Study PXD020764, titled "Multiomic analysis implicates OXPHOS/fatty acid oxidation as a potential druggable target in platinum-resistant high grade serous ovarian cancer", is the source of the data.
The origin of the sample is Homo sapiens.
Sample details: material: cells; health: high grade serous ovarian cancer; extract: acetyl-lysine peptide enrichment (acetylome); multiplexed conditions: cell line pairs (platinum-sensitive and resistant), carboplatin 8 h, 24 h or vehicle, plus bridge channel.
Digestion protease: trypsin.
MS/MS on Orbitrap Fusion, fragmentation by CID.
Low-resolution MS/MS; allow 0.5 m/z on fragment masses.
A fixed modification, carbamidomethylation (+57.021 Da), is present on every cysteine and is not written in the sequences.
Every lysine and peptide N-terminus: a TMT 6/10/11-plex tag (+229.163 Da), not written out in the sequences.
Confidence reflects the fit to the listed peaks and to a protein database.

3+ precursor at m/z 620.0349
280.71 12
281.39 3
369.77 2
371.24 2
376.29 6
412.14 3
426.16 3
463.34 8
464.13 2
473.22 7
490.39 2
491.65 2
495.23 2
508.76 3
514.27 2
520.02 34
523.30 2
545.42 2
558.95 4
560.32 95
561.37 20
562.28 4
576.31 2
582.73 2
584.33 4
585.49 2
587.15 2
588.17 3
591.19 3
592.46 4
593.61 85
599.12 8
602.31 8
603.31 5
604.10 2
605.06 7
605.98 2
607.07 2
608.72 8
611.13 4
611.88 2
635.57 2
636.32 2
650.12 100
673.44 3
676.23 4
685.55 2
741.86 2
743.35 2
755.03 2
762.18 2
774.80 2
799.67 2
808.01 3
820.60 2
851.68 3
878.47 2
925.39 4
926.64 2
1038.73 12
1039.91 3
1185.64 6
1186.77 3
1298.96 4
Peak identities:
376.29 → y1
560.32 → y3
280.71 → y3^2
673.44 → y4
820.60 → y5
925.39 → b5
1038.73 → b6
520.02 → b6^2
1185.64 → b7
593.61 → b7^2
650.12 → b8^2
584.33 → b7-H2O^2
561.37 → y3 13C
1039.91 → b6 13C
1186.77 → b7 13C
Sequences that fit:
  LQQYYIFIPSK | 99%
Modified residues: only the fixed ones | Molecular formula: C85[13C]8H142N16[15N]2O21 | Theoretical neutral mass: 1857.0806 Da | Mass error: +1.2 ppm | Intensity explained: 72% | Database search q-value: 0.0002 | Protein: Probable ATP-dependent RNA helicase DDX47 (DDX47, Q9H0S4) | Protein positions: 238-248 | Species: Homo sapiens | Stretches of unproven order: L1-Y5, P9-S10